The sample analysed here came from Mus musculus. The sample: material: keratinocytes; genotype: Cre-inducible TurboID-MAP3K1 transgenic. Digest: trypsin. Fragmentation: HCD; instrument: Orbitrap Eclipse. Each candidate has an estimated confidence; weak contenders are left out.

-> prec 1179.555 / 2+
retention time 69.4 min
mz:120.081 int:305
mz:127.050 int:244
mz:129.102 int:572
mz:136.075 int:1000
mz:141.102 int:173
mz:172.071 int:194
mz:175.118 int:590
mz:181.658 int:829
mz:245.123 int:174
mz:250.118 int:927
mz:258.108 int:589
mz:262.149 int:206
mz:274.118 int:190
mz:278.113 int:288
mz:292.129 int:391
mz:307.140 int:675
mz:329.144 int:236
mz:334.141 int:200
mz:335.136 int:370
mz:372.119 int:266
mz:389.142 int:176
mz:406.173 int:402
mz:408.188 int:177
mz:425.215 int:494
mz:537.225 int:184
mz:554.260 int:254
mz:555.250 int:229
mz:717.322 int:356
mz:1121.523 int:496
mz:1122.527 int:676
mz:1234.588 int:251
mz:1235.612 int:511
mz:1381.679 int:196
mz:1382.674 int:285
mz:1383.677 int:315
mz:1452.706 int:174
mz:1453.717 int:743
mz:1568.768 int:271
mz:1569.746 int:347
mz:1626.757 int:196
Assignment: NYQE(+57.02)AKDAFLGSFLYEYSR - outside chance, 30% / NYQEAKD(+57.02)AFLGSFLYEYSR - outside chance, 25% / NYQEAK(+57.02)DAFLGSFLYEYSR - outside chance, 15%
Observed mass: 2357.095 Da
Matched peaks for the first candidate:
mz:120.081 int:305 "imm F"
mz:127.050 int:244 "n/a"
mz:129.102 int:572 "n/a"
mz:136.075 int:1000 "imm Y"
mz:141.102 int:173 "n/a"
mz:172.071 int:194 "n/a"
mz:175.118 int:590 "y1"
mz:181.658 int:829 "n/a"
mz:245.123 int:174 "y2-NH3"
mz:250.118 int:927 "a2"
mz:258.108 int:589 "int E(+57.02)A"
mz:262.149 int:206 "y2"
mz:274.118 int:190 "n/a"
mz:278.113 int:288 "b2"
mz:292.129 int:391 "int YQ"
mz:307.140 int:675 "n/a"
mz:329.144 int:236 "n/a"
mz:334.141 int:200 "int DAF"
mz:335.136 int:370 "n/a"
mz:372.119 int:266 "n/a"
mz:389.142 int:176 "b3-NH3"
mz:406.173 int:402 "b3"
mz:408.188 int:177 "y3-NH3"
mz:425.215 int:494 "y3"
mz:537.225 int:184 "y4-NH3"
mz:554.260 int:254 "y4"
mz:555.250 int:229 "n/a"
mz:717.322 int:356 "y5"
mz:1121.523 int:496 "y9"
mz:1122.527 int:676 "y18(2+)"
mz:1234.588 int:251 "y10"
mz:1235.612 int:511 "n/a"
mz:1381.679 int:196 "y11"
mz:1382.674 int:285 "y11 13C"
mz:1383.677 int:315 "y11 13C2"
mz:1452.706 int:174 "y12"
mz:1453.717 int:743 "n/a"
mz:1568.768 int:271 "n/a"
mz:1569.746 int:347 "n/a"
mz:1626.757 int:196 "n/a"